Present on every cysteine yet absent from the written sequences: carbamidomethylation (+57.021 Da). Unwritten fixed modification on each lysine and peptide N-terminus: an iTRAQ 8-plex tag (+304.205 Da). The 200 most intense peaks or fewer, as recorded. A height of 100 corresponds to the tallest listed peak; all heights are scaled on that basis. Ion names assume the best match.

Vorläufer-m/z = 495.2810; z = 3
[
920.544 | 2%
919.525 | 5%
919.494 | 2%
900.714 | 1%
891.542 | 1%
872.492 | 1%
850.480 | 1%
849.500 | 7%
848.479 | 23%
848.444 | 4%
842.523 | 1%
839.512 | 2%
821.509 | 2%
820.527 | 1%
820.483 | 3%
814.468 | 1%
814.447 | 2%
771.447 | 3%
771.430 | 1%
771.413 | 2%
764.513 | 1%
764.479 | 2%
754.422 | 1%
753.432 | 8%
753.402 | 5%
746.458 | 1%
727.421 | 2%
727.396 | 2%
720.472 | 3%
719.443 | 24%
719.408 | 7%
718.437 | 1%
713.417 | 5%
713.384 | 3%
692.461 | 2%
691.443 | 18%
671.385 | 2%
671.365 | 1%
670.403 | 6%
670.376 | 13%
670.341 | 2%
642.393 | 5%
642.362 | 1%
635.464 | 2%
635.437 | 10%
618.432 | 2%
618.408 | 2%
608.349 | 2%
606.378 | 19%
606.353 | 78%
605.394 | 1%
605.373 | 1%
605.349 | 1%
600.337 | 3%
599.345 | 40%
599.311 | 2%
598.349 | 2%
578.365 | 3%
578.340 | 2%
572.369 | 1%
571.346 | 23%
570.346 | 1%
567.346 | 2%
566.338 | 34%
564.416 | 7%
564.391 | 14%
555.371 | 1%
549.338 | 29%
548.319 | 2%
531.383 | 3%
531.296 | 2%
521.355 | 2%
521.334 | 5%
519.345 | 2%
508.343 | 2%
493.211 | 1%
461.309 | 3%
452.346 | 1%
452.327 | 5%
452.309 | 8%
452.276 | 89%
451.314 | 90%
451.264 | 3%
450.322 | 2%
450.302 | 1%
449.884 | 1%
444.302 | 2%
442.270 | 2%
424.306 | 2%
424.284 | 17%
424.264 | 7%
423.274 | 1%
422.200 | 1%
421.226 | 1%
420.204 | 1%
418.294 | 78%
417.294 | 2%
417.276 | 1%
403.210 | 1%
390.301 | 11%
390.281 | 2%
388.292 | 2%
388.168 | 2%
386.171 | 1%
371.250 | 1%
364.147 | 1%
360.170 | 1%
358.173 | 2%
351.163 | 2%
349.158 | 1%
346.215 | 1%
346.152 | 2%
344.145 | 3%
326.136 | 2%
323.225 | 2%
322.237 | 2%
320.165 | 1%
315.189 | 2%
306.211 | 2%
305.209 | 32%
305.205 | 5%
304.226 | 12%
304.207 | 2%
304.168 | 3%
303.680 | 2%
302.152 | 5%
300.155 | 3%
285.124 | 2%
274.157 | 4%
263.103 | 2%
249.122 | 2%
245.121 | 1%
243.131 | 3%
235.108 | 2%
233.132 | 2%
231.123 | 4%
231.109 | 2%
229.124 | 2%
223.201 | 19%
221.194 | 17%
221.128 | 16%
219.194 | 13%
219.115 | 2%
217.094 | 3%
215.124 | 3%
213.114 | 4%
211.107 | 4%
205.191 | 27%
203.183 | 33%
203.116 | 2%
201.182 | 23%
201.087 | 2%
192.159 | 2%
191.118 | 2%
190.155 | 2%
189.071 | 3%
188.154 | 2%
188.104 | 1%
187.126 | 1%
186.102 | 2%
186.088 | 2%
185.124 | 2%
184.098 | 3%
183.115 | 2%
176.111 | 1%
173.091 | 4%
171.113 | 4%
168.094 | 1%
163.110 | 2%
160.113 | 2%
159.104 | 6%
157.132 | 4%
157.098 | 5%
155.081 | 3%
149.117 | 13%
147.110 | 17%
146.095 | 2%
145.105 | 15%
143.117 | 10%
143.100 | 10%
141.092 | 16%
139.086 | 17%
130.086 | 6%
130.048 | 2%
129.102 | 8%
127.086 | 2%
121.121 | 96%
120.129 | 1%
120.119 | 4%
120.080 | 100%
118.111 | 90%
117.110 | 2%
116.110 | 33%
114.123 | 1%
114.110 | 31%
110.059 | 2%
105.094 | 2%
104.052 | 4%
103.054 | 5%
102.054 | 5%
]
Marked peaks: reporter ion 114.110 | reporter ion 116.110 | reporter ion 117.110 | reporter ion 118.111 | reporter ion 120.119 | reporter ion 121.121 | tag ion 305.209 | tag ion isotope 306.211 | int. TFD 364.147 | a(1) 424.284 | y(1) 451.314 | b(1) 452.276 | y(2) 566.338 | y(2) isotope 567.346 | a(2) 571.346 | b(2) 599.345 | a(3) 642.393 | b(3) 670.376 | b(3) isotope 671.385 | y(3) 713.417 | b(4)-H2O 753.432 | b(4) 771.430 | y(4) 814.447
Candidate peptides:
1) FFATFDK (almost certain, 99%)
Chemical formula: C58[13C]14H106N14[15N]2O17; Precursor mass error: -8.1 ppm; Explained intensity: 38%; Bond coverage: 6 of 6; Protein: Calsequestrin (CASQ2, A0ABI7YF94); Taxon: Felis catus; Neutral mass: 1482.821 Da

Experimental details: The sample was taken from Felis catus. Conditions of this sample: time: 7 days post-infection. Digested with trypsin. The mass spectrometer used for acquisition was TripleTOF 5600.